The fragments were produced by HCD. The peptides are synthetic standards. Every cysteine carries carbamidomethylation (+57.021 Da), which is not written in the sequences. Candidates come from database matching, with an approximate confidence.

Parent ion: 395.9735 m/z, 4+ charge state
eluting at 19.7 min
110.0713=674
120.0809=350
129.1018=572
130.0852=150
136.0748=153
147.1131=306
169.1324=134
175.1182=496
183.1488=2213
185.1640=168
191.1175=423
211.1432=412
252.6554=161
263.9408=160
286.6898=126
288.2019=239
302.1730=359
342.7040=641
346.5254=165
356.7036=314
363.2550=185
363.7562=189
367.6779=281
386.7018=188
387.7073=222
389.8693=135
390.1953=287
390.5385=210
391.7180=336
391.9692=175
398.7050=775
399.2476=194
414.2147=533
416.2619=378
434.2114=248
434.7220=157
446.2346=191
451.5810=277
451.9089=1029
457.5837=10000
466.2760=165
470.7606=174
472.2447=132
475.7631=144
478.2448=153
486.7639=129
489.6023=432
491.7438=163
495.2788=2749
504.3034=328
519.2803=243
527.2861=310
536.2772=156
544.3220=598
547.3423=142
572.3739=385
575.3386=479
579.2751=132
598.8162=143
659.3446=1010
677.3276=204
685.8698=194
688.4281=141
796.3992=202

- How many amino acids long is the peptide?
  It has 13 residues.

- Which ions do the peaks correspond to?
  y1 +R	175.1182
y2 +L	288.2019
y3 +Q	416.2619
y4 +Q	544.3220
y5 +D	659.3446
y6 +H	796.3992
y6 2+	398.7050
y11 2+	685.8698
y11 3+	457.5837
y12 3+ +L	495.2788
b2 +PL	211.1432
b9 2+	519.2803
b9 3+	346.5254
y4-NH3	527.2861
y6-NH3 2+	390.1953
a2	183.1488
prec-NH3 4+	391.7180
internal PRIH	504.3034
internal PRIHA	575.3386
imm H	110.0713
prec-NH3 4+ iso1	391.9692

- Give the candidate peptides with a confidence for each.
  PLPRIHAHDQQLR [99%]

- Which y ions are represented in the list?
  y1, y2, y3, y4, y5, y6, y11 and y12.

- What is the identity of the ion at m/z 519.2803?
  That peak, m/z 519.2803, is b9 2+: the first 9 residues (PLPRIHAHD), charge 2+.